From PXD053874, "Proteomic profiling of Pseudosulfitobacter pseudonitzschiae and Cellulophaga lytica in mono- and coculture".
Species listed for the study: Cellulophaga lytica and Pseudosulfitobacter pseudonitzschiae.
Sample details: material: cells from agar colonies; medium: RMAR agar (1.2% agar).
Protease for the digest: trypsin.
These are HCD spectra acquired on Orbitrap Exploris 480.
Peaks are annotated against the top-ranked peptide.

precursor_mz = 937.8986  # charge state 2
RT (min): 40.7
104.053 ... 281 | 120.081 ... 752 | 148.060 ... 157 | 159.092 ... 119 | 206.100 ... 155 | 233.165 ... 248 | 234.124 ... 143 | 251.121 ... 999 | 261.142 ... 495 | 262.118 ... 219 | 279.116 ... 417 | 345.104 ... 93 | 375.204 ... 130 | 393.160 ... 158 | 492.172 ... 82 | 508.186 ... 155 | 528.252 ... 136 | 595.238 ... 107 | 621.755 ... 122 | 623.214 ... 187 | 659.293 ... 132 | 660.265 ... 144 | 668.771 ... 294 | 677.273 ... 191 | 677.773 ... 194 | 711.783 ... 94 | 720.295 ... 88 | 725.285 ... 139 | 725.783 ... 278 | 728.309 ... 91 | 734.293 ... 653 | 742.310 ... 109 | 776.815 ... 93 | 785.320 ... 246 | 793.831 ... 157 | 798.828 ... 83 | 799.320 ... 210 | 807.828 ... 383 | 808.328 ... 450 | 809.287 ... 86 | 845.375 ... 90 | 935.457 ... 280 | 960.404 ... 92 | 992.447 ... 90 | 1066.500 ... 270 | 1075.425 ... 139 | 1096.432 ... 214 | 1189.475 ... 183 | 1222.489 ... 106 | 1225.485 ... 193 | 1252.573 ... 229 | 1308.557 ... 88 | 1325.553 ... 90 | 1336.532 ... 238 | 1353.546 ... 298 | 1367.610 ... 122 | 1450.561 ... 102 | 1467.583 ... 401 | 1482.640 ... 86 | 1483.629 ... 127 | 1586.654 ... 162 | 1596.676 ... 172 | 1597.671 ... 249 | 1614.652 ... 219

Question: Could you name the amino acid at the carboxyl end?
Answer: Residue: glutamate (E).

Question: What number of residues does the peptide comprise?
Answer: 14 residues in total.

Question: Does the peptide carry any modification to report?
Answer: Negative.

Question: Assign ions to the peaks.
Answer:
148.060	y1
261.142	y2
935.457	y7
1066.500	y8
1252.573	y9
1367.610	y10
1482.640	y11
1596.676	y12
279.116	b2
393.160	b3
508.186	b4
623.214	b5
809.287	b6
1096.432	b8
1225.485	b9
1353.546	b10
677.273	b10^2
1467.583	b11
734.293	b11^2
1614.652	b12
807.828	b12^2
1450.561	b11-NH3
725.285	b11-H2O^2
725.783	b11-NH3^2
799.320	b12-NH3^2
251.121	a2
1586.654	a12
234.124	internal FN-CO
262.118	internal FN
345.104	internal NDD
375.204	internal NFI
492.172	internal FNDD
528.252	internal REQN
104.053	immonium M
120.081	immonium F
159.092	immonium W
677.773	b10^2 iso1
808.328	b12^2 iso1
1597.671	y12 iso1

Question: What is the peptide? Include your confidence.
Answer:
1) MFNDDWMREQNFIE (confidence 0.99)

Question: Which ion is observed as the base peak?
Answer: Assignment for m/z 251.121: a2, i.e. the first 2 residues (MF), charge 1+, minus CO.

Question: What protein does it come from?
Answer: Cysteine synthase (Celly_2204, F0RFQ0, Cellulophaga lytica), residues 313 to 326.

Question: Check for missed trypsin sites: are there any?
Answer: 1, located after R8.

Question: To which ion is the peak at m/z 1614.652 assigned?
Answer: The identity of the m/z 1614.652 peak is b12: the first 12 residues (MFNDDWMREQNF), charge 1+.